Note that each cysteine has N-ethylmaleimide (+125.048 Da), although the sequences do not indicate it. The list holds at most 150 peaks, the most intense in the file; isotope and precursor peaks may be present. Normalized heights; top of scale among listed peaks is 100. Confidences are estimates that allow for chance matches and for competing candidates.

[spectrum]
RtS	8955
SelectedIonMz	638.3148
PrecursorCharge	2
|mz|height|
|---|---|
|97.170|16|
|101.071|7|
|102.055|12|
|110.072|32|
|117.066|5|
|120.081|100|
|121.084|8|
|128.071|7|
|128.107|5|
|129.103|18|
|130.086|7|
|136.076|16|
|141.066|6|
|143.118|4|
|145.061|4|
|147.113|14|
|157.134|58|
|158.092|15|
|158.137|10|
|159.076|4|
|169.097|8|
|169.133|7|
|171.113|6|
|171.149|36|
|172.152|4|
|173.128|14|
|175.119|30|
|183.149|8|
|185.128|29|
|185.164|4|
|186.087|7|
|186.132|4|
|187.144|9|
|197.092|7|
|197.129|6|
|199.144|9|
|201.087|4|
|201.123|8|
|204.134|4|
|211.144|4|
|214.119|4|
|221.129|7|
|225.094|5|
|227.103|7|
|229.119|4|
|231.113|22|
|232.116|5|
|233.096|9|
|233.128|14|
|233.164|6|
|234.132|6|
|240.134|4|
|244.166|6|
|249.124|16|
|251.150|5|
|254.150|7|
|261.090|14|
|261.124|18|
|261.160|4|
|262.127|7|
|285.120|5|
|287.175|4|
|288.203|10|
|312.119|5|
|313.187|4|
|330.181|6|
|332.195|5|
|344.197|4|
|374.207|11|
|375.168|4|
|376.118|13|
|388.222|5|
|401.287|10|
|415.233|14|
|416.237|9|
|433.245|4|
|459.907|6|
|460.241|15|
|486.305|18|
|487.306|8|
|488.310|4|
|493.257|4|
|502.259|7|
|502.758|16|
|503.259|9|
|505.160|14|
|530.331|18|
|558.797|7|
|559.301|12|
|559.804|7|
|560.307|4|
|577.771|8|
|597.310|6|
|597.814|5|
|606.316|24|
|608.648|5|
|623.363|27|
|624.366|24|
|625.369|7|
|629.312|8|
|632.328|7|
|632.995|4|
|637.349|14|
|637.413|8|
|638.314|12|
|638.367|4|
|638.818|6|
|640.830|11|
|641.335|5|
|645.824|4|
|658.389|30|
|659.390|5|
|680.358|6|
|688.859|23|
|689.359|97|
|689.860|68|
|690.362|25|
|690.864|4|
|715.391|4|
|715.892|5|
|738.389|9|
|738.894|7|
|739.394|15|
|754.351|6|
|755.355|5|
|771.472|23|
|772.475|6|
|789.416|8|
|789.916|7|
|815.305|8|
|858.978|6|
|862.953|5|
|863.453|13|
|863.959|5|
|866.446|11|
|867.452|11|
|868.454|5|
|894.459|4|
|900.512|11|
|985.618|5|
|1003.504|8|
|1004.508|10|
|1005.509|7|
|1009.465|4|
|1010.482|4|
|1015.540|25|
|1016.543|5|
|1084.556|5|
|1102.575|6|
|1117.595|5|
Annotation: 175.119 (y1 +R), 288.203 (y2 +I), 401.287 (y3 +I), 530.331 (y4 +E), 658.389 (y5 +Q), 771.472 (y6 +L), 900.512 (y7 +E), 1015.540 (y8 +D), 1102.575 (y9 +S), 261.090 (b2 +(+26)-M(ox)S), 376.118 (b3 +D), 505.160 (b4 +E), 158.092 (y1-NH3), 1084.556 (y9-H2O), 197.092 (b2-CH4SO), 312.119 (b3-CH4SO), 233.096 (a2), 606.316 (p-CH4SO++), 629.312 (p-H2O++), 638.314 (p++), 101.071 (imm(Q)), 102.055 (imm(E)), 638.818 (p++ iso1), 659.390 (y5 iso1), 772.475 (y6 iso1), 1016.543 (y8 iso1)
Putative peptide: (+26)-M(ox)SDELQEIIR
Reliability: 0.90
Calculated mass: 1274.6177 Da
Matched intensity: 19%
Backbone bonds with an ion: 9 of 9
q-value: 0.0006
Species: Drosophila melanogaster
Order taken from the database: none

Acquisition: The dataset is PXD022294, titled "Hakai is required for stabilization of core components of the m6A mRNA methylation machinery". Species of origin: Drosophila melanogaster. Recorded for this sample: strain: S2R+; material: cells; genotype: control knockdown (lacZ dsRNA). Digestion of the proteins employed trypsin. Data were collected with HCD fragmentation on Q Exactive Plus.